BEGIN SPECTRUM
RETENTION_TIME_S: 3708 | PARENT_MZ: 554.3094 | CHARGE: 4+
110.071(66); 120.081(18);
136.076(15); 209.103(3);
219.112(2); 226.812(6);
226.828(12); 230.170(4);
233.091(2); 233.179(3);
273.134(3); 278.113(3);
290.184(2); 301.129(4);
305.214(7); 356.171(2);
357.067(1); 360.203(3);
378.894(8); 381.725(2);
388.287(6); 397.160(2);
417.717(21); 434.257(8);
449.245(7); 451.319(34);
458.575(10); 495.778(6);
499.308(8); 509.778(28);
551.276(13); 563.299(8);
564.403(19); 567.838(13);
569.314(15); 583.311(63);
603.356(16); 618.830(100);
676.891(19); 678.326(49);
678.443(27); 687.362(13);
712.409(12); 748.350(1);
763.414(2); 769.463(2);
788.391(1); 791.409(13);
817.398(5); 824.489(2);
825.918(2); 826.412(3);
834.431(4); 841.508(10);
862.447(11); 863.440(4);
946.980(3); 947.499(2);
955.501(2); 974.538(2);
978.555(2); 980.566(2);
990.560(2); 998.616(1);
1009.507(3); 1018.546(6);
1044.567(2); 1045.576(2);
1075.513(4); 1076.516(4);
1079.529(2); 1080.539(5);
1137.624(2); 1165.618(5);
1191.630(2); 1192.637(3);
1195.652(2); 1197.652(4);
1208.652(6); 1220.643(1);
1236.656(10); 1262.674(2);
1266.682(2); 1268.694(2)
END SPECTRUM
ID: (+304.21)-REEDLAFAHYNLK(+304.21)
Conf.: 99%
PTMs: a TMTpro tag on the N-terminus and a TMTpro tag on K13
Calculated mass: 2213.2090 Da
Precursor error: -0.2 ppm
Explained intensity: 62%
Bond coverage: 9 of 12
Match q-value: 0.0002
Protein's organism: Bdellovibrio bacteriovorus
Assigned peaks: 110.071: Imm-H | 120.081: Imm-F | 136.076: Imm-Y | 209.103: internal-AH | 219.112: internal-AF | 273.134: internal-HY-CO | 278.113: internal-YN | 301.129: internal-HY | 305.214: whole tag | 356.171: internal-FAH | 360.203: b3 2+ | 417.717: b4 2+ | 451.319: y1 | 458.575: b9 3+ | 509.778: b6 2+ | 564.403: y2 | 583.311: b7 2+ | 618.830: b8 2+ | 678.443: y3 | 687.362: b9 2+ | 817.398: b4-NH3 | 824.489: y4-NH3 | 825.918: b11 2+ | 826.412: b11 2+ 13C | 834.431: b4 | 841.508: y4 | 1018.546: b6 | 1137.624: a7 | 1165.618: b7 | 1208.652: a8 | 1236.656: b8

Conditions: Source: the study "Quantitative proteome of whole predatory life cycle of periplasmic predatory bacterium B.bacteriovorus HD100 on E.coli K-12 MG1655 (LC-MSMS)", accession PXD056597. Organism: Bdellovibrio bacteriovorus HD100. Conditions of this sample: strain: HD100 and K-12 MG1655; material: cell pellet; genotype: wild type; medium: Ca/HEPES buffer. Digestion protease: trypsin. The spectra were recorded on Orbitrap Fusion Lumos.